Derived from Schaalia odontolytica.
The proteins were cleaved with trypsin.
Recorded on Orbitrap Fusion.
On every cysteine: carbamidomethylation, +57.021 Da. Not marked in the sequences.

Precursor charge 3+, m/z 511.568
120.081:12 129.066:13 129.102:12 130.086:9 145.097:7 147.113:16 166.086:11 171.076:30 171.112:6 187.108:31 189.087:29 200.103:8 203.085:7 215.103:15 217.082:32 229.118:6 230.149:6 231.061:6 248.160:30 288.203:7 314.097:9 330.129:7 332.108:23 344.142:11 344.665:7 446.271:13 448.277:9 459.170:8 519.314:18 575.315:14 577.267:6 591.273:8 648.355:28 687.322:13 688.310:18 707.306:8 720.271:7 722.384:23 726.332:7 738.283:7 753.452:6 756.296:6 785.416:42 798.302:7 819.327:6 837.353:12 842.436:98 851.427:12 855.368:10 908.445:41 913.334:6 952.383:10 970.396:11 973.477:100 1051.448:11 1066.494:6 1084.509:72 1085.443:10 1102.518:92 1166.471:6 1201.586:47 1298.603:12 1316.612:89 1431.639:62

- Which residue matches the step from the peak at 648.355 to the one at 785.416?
  Spacing 137.061 -> histidine (H), residue mass 137.059.

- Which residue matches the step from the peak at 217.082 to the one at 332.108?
  Observed 115.026, residue mass 115.027, matched to aspartate (D).

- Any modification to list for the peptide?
  Negative.

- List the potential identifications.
  - TDDVEMGHEATVTK, probability 0.99

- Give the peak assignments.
  973.477,y9
842.436,y8
1102.518,y10
1316.612,y12
1084.509,y10-18
1431.639,y13
1201.586,y11
785.416,y7
217.082,b2
187.108,int(DV-28)
248.160,y2
189.087,a2
648.355,y6
332.108,b3
519.314,y5
147.113,y1
215.103,int(DV)
129.102,y1-18
1298.603,y12-18
344.142,int(DVE)
448.277,y4
130.086,y1-17
314.097,b3-18
459.170,int(DDVE)
330.129,int(DDV)
230.149,y2-18
231.061,int(DD)
229.118,int(VE)

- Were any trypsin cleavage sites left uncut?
  No missed cleavages.